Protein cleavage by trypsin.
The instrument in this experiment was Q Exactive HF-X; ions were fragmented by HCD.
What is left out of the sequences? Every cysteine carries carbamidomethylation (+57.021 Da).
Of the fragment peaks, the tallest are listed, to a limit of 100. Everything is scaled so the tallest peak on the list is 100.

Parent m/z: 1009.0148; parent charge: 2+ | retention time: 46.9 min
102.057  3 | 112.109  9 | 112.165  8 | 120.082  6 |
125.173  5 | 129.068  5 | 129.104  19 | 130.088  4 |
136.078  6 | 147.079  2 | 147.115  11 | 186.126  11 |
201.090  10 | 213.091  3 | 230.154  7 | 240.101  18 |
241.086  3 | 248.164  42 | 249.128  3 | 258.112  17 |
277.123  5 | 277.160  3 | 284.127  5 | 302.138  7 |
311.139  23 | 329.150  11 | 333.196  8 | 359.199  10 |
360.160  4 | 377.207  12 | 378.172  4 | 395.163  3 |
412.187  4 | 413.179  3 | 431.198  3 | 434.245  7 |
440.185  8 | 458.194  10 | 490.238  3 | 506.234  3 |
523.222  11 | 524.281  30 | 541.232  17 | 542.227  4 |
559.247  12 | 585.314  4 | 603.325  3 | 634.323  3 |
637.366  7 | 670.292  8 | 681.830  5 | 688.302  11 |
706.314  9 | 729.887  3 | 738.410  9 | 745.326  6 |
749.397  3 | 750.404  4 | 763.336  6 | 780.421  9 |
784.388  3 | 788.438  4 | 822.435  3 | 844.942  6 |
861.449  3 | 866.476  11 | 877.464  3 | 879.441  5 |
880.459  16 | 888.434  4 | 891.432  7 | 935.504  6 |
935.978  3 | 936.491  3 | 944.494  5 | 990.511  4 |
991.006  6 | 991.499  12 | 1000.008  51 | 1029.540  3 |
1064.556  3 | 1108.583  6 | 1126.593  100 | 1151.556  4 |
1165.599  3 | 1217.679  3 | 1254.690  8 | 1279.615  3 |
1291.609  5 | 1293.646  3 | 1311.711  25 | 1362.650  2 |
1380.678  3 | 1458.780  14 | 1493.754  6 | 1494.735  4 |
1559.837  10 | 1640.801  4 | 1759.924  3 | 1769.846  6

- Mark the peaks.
  m/z 102.057: a(1)
m/z 120.082: immonium F
m/z 129.068: int. GA
m/z 129.104: y(1)-H2O
m/z 130.088: y(1)-NH3
m/z 136.078: immonium Y
m/z 147.115: y(1)
m/z 186.126: int. GK
m/z 201.090: int. AE
m/z 230.154: y(2)-H2O
m/z 240.101: b(2)-H2O
m/z 241.086: b(2)-NH3
m/z 248.164: y(2)
m/z 249.128: int. TF
m/z 258.112: b(2)
m/z 277.123: int. FE
m/z 284.127: int. AET-H2O
m/z 302.138: int. AET
m/z 311.139: b(3)-H2O
m/z 329.150: b(3)
m/z 333.196: int. FGK
m/z 359.199: y(3)-H2O
m/z 360.160: int. ETF-H2O
m/z 377.207: y(3)
m/z 378.172: int. ETF
m/z 434.245: int. TFGK
m/z 440.185: b(4)-H2O
m/z 458.194: b(4)
m/z 490.238: int. PYGAT
m/z 524.281: y(4)
m/z 541.232: b(5)-H2O
m/z 559.247: b(5)
m/z 603.325: int. PYGATI
m/z 637.366: y(5)
m/z 681.830: b(13)-H2O++
m/z 688.302: b(6)-H2O
m/z 706.314: b(6)
m/z 729.887: y(13)++
m/z 738.410: y(6)
m/z 745.326: b(7)-H2O
m/z 763.336: b(7)
m/z 780.421: y(14)++
m/z 844.942: y(15)++
m/z 866.476: y(8)
m/z 880.459: y(16)++
m/z 891.432: b(8)
m/z 935.978: y(17)-NH3++
m/z 944.494: y(17)++
m/z 1000.008: prec-H2O++
m/z 1029.540: y(9)
m/z 1108.583: y(10)-H2O
m/z 1126.593: y(10)
m/z 1151.556: b(10)
m/z 1254.690: y(11)
m/z 1279.615: b(12)
m/z 1311.711: y(12)
m/z 1362.650: b(13)-H2O
m/z 1380.678: b(13)
m/z 1458.780: y(13)
m/z 1493.754: b(14)
m/z 1559.837: y(14)
m/z 1640.801: b(15)
m/z 1759.924: y(16)
m/z 1769.846: b(16)

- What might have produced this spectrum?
  1. EQAETFGKPYGATIFETK	confident

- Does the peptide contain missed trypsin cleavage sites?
  Zero missed sites.

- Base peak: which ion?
  What appears at m/z 1126.593 is y(10), namely the last 10 residues (PYGATIFETK), charge 1+.